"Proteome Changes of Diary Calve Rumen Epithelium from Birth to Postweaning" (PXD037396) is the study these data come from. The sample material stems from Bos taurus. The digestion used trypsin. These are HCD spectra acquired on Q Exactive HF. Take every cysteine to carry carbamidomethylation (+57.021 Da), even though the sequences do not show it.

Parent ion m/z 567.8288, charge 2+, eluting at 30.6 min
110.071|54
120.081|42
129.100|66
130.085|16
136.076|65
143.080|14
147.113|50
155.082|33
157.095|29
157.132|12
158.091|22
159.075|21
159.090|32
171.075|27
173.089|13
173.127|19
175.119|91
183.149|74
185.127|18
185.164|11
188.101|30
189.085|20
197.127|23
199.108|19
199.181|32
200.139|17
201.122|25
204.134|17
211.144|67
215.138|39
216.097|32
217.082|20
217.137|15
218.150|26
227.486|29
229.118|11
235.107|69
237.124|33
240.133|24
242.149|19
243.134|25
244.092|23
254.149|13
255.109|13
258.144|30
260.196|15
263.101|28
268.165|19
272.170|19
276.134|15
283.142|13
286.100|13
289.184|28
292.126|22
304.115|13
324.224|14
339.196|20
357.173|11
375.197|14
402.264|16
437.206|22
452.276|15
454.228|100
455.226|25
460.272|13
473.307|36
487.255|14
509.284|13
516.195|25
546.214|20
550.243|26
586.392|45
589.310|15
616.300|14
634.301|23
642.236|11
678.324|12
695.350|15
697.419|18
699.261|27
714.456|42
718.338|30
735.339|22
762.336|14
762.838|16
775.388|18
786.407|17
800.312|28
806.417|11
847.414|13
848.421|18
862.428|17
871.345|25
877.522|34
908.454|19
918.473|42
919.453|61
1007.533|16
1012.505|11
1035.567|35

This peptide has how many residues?
11 amino acid residues.

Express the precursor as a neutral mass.
Multiplying (m/z − 1.00728) by 2 gives a neutral mass of 1133.643 Da.

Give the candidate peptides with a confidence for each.
VGTYQLAIAAK, 99%

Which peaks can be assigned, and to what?
129.100,a2
130.085,y1-NH3
136.076,imm. Y
147.113,y1
157.095,b2
200.139,y2-H2O
201.122,y2-NH3
218.150,y2
240.133,b3-H2O
258.144,b3
289.184,y3
402.264,y4
473.307,y5
509.284,y10-H2O^2
586.392,y6
697.419,y7-NH3
714.456,y7
877.522,y8
1035.567,y10

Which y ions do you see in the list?
y1, y2, y3, y4, y5, y6, y7, y8 and y10.

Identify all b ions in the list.
b2 and b3.